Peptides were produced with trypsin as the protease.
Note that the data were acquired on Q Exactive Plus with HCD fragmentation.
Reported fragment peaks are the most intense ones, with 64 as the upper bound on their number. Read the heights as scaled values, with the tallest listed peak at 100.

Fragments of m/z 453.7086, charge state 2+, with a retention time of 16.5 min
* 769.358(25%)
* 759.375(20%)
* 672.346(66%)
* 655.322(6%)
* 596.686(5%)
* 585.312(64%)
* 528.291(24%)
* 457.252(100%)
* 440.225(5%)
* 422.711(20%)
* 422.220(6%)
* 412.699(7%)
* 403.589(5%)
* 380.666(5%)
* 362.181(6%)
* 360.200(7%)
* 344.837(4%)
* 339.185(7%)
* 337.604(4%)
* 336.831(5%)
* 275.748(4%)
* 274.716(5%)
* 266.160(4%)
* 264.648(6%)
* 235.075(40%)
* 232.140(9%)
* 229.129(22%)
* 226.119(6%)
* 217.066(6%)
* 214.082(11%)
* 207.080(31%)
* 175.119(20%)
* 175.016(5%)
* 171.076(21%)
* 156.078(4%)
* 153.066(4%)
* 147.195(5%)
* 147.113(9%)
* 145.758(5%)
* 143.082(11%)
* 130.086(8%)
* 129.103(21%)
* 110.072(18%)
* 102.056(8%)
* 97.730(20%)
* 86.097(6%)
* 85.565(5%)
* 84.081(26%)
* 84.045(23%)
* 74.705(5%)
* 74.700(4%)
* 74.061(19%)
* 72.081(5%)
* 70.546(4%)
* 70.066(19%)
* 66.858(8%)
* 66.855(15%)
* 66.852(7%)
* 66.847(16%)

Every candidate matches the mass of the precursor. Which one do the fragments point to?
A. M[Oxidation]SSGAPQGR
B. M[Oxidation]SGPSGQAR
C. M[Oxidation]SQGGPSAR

A, namely M[Oxidation]SSGAPQGR. Matching b and y ions: 11 for A, 4 for B and 4 for C.

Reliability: 0.99
Assigned peaks: immonium P at 70.066; immonium Q-NH3 at 84.045; b(2)-CH4SO at 171.076; y(1) at 175.119; a(2) at 207.080; b(2)-H2O at 217.066; int PQ at 226.119; y(4) 2+ at 229.129; y(2) at 232.140; b(2) at 235.075; y(5) 2+ at 264.648; y(3) at 360.200; y(4)-NH3 at 440.225; y(4) at 457.252; y(5) at 528.291; y(6) at 585.312; y(7)-NH3 at 655.322; y(7) at 672.346; y(8) at 759.375